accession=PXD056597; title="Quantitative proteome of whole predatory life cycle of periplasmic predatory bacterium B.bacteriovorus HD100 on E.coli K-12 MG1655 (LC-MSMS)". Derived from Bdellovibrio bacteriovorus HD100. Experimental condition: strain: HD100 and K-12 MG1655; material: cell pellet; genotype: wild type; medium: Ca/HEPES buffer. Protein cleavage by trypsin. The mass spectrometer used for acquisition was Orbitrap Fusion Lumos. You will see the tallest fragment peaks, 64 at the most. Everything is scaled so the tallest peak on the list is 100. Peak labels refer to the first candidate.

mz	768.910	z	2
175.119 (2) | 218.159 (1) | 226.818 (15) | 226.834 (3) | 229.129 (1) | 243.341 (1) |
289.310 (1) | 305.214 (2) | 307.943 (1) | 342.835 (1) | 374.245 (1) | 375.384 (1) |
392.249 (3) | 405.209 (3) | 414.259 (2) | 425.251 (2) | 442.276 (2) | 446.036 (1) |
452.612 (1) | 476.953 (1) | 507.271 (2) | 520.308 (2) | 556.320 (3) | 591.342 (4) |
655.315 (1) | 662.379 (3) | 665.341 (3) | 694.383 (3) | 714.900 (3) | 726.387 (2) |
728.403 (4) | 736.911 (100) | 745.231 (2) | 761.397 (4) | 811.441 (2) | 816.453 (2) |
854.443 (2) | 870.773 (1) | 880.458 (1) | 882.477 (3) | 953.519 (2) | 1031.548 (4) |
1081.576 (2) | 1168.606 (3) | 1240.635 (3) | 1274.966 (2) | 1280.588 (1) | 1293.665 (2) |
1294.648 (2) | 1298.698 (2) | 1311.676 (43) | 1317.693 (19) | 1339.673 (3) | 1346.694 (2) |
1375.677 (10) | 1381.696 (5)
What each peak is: y1 175.119 | y2-NH3 229.129 | whole tag 305.214 | b1 392.249 | y4-NH3 425.251 | y4 442.276 | b2 520.308 | y5 556.320 | b3 591.342 | b4 662.379 | y7 728.403 | prec-CH4SO²⁺ 736.911 | y8-CH4SO 811.441 | b6-CH4SO 816.453 | b6 880.458 | y9-CH4SO 882.477 | y10-CH4SO 953.519 | b8-CH4SO 1031.548 | y11-CH4SO 1081.576 | b11-CH4SO 1298.698
Assignment: [TMTpro]-SQAAM[Oxidation]ATNPVAR (confidence 90%)
Modifications: a TMTpro tag on the N-terminus and oxidation on M5
Formula: C57[13C]7H110N18[15N]2O21S
Calculated mass: 1535.8051 Da
Species: Bdellovibrio bacteriovorus
Residues whose order the peaks leave open: P9-A11